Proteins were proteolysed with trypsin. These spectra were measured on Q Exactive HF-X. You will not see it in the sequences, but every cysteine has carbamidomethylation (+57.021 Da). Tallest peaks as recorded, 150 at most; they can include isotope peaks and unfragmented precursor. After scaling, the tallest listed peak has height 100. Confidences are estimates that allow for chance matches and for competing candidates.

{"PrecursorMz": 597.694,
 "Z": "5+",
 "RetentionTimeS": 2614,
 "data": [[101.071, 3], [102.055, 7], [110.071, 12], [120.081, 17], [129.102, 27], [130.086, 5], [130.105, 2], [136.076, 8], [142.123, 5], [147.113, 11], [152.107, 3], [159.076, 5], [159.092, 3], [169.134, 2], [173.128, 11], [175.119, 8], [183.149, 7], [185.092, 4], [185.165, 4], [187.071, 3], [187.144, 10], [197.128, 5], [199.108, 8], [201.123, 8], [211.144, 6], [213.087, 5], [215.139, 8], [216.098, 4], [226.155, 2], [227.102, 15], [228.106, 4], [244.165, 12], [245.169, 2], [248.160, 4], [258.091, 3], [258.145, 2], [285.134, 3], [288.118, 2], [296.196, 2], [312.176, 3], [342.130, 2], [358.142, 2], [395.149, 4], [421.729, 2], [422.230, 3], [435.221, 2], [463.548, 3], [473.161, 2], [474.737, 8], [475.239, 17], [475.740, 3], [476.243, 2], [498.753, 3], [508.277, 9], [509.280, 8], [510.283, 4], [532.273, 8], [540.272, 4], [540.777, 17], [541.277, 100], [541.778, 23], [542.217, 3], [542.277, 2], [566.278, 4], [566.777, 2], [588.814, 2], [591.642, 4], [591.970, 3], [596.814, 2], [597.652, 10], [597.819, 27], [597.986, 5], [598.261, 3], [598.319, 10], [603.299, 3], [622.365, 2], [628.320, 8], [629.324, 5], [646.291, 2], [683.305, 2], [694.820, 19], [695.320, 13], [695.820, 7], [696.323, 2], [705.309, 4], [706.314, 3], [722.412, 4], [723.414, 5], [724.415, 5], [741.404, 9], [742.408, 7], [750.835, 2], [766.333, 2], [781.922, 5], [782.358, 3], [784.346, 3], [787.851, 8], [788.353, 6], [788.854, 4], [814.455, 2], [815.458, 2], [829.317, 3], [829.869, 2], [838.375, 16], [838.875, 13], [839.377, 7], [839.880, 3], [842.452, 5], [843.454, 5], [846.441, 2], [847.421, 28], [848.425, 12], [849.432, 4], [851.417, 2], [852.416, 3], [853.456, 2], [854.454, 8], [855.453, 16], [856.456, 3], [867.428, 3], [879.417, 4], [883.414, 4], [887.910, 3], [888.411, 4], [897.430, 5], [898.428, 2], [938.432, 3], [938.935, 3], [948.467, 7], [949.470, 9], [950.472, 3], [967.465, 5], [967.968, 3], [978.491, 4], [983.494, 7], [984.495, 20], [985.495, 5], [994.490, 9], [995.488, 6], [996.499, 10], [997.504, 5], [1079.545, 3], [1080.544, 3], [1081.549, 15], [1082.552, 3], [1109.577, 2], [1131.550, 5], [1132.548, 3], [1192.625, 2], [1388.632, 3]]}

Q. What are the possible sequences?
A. LTESEHTVVLTVTGEPCHFPFQYHR 0.99

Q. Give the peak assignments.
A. 847.421: y6; 694.820: y10++; 120.081: Imm-F; 475.239: y3; 838.375: y13++; 838.875: y13++ 13C; 695.320: y10++ 13C; 848.425: y6 13C; 110.071: Imm-H; 996.499: b9; 187.144: a2; 994.490: y7; 175.119: y1; 787.851: y12++; 215.139: b2; 136.076: Imm-Y; 695.820: y10++ 13C2; 839.377: y13++ 13C2; 102.055: Imm-E; 788.353: y12++ 13C; 995.488: precursor+++; 197.128: b2-H2O; 997.504: b9 13C; 1131.550: y8; 897.430: b8; 978.491: b9-H2O; 788.854: y12++ 13C2; 566.278: y8++; 879.417: b8-H2O; 849.432: y6 13C2; 395.149: int. PCH; 888.411: y14++ 13C; 938.432: y15++; 603.299: y4; 839.880: y13++ 13C3; 887.910: y14++; 1132.548: y8 13C; 312.176: y2; 1388.632: y10; 463.548: y10+++; 938.935: y15++ 13C; 498.753: b9++; 542.217: int. PCHF; 101.071: Imm-Q; 288.118: int. TGE; 566.777: y8++ 13C; 258.145: int. VTG; 476.243: y3 13C; 898.428: b8 13C; 1192.625: b11-H2O; 1109.577: b10; 646.291: y9++; 829.869: y13-NH3++; 696.323: y10++ 13C3

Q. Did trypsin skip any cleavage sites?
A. The peptide contains none.

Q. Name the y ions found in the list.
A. y1, y2, y3, y4, y6, y7, y8, y9, y10, y12, y13, y14 and y15.